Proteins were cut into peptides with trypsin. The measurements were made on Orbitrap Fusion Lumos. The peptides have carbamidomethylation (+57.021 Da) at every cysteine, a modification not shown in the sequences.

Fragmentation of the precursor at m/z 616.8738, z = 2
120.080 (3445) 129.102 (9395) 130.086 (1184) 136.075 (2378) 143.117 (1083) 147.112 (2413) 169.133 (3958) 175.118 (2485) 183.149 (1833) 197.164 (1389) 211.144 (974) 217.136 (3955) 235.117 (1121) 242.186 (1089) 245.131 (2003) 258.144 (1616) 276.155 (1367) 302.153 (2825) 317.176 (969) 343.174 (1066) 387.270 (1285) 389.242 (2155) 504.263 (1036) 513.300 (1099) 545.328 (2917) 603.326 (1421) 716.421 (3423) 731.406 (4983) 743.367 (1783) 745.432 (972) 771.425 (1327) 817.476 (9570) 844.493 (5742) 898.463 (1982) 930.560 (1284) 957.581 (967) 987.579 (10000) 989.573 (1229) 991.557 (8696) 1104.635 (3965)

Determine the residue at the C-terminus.
Lysine, K.

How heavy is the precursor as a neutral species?
1231.733 Da. Working: subtract the proton mass 1.00728 from the m/z, then multiply by 2.

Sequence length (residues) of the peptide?
Length: 10 residues.

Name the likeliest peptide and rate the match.
1) KLFLWGVLEK (99%)

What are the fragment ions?
y1-H2O (129.102), y8 (991.557), y6 (731.406), y9 (1104.635), imm F (120.080), y5 (545.328), y1 (147.112), y3 (389.242), y2-H2O (258.144), y2 (276.155), y1-NH3 (130.086), b2 (242.186), int WGV (343.174), int FLWG (504.263), b6 (745.432), b8 (957.581)
Probable second peptide in the scan: LMGITTLDVIR, charge 2, m/z 616.36; its peaks: y1 (175.118), b2 (245.131), b3 (302.153), y3 (387.270), y7 (817.476), y8 (930.560), y9 (987.579)